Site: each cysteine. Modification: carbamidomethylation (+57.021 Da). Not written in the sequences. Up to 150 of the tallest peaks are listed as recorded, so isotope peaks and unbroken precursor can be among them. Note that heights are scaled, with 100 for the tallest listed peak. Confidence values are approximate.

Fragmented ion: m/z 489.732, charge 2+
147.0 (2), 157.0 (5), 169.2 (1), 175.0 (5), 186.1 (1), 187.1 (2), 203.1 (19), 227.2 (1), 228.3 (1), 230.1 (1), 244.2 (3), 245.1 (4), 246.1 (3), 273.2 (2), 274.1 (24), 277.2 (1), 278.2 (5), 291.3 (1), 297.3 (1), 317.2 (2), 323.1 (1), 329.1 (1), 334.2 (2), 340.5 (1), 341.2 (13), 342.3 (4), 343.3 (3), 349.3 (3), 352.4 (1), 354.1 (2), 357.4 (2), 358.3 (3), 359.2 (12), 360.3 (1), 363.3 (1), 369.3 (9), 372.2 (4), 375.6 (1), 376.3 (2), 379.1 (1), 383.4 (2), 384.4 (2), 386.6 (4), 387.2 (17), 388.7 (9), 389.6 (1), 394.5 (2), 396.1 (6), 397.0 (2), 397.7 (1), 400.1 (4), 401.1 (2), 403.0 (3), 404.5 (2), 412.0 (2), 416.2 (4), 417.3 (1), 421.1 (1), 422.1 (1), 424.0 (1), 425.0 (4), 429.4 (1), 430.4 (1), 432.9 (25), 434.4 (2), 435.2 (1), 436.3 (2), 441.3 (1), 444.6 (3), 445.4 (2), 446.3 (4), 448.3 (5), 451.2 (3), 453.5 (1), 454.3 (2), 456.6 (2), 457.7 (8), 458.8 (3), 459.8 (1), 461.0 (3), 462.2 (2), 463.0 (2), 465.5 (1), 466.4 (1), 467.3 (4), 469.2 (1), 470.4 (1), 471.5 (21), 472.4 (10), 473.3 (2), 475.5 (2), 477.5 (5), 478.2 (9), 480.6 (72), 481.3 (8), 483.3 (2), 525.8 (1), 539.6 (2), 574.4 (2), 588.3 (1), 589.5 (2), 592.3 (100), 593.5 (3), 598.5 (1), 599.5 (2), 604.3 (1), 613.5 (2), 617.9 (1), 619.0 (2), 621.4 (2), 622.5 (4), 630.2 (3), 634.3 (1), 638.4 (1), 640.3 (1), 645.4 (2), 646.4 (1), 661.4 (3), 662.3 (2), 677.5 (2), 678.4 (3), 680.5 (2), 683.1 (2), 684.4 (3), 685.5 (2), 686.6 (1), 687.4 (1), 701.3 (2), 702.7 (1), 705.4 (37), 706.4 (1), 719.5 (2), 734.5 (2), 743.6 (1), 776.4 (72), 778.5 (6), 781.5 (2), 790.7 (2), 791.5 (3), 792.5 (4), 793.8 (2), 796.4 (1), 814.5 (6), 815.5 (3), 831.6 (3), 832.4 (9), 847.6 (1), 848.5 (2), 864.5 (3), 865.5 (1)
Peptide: SDAINEAMK
Estimated confidence: firm, 99%
Molecular formula: C39H67N11O16S
Matched intensity: 54%
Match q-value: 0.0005
Residues the ladder does not order: S1-D2
Marked peaks: 203.1 is b2; 274.1 is b3; 278.2 is y2; 349.3 is y3; 359.2 is a4; 369.3 is b4-H2O; 387.2 is b4; 388.7 is y7^2; 478.2 is y4; 480.6 is prec-H2O^2; 592.3 is y5; 593.5 is y5 iso1; 630.2 is b6; 684.4 is b7-NH3; 685.5 is b7-NH3 iso1; 701.3 is b7; 705.4 is y6; 706.4 is y6 iso1; 776.4 is y7; 832.4 is b8

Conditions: Organism: Bacillus subtilis subsp. subtilis str. 168. Conditions of this sample: strain: 168 trp+; material: cells; extract: trypsin digest; method: LTQ Orbitrap Elite, CID. The digesting enzyme was trypsin. Precursors were fragmented using CID. Fragments were measured at unit resolution, so match them within 0.5 m/z.